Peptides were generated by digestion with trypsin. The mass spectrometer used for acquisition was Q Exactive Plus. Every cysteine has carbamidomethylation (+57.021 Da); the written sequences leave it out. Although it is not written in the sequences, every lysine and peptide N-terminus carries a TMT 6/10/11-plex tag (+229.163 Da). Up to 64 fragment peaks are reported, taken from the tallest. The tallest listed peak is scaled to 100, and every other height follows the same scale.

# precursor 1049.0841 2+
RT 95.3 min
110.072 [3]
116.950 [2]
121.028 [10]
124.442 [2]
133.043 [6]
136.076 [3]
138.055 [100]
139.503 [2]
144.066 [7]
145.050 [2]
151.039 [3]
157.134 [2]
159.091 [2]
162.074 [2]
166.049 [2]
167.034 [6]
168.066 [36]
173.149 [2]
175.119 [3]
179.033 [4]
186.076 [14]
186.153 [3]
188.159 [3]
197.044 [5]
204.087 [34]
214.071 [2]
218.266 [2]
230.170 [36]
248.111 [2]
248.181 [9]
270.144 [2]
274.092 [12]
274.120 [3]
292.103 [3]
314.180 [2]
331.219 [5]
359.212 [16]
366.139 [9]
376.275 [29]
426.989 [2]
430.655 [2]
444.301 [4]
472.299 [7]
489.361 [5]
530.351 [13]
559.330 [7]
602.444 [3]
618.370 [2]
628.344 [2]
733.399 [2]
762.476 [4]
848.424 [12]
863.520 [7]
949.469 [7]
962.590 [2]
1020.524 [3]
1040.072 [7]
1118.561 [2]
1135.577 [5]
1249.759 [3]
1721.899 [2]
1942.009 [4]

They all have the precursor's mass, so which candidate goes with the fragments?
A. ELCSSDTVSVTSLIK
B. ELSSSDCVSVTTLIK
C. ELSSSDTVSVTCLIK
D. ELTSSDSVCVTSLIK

ELSSSDTVSVTCLIK, labeled C. The b and y ion matches total 6 for A, 10 for B, 15 for C and 8 for D.

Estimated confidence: 99%
Fragment annotation: 133.043 immonium C(cam), 230.170 tag ion, 331.219 a1, 359.212 b1, 376.275 y1, 444.301 a2, 472.299 b2, 489.361 y2, 559.330 b3, 602.444 y3, 628.344 b4-18, 733.399 b5, 762.476 y4, 848.424 b6, 863.520 y5, 949.469 b7, 962.590 y6, 1040.072 p-18^2, 1135.577 b9, 1249.759 y9, 1721.899 b14